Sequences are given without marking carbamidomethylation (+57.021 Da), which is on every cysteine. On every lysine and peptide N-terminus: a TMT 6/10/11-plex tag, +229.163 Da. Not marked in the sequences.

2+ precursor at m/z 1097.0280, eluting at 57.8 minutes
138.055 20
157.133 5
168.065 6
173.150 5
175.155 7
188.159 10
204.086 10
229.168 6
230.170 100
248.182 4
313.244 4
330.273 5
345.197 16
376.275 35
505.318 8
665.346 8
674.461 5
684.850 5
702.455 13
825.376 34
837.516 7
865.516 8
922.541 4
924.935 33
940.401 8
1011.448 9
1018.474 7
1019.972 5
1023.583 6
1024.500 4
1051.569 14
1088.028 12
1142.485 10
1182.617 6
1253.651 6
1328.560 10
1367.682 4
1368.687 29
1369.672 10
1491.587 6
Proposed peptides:
#1 DKYGEMADCCEK (99%)
Calculated monoisotopic mass: 2192.0520 Da; Matched intensity: 78%; Backbone bonds with an ion: 11 of 11; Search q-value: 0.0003; Protein match: Albumin (ALB, P49064); Neutral mass: 2192.041 Da
Explained peaks: 230.170 = cleaved tag, 345.197 = b1, 376.275 = y1, 505.318 = y2, 665.346 = y3, 674.461 = a2, 684.850 = b8(2+), 702.455 = b2, 825.376 = y4, 837.516 = a3, 865.516 = b3, 922.541 = b4, 924.935 = y11(2+), 940.401 = y5, 1011.448 = y6, 1023.583 = a5, 1051.569 = b5, 1088.028 = precursor-H2O(2+), 1142.485 = y7, 1182.617 = b6, 1253.651 = b7, 1328.560 = y9, 1368.687 = b8, 1491.587 = y10

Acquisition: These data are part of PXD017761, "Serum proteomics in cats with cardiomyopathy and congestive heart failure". Sampled organism(s): Felis catus. The sample: material: serum. Proteolysis was carried out with trypsin. Measured on Q Exactive.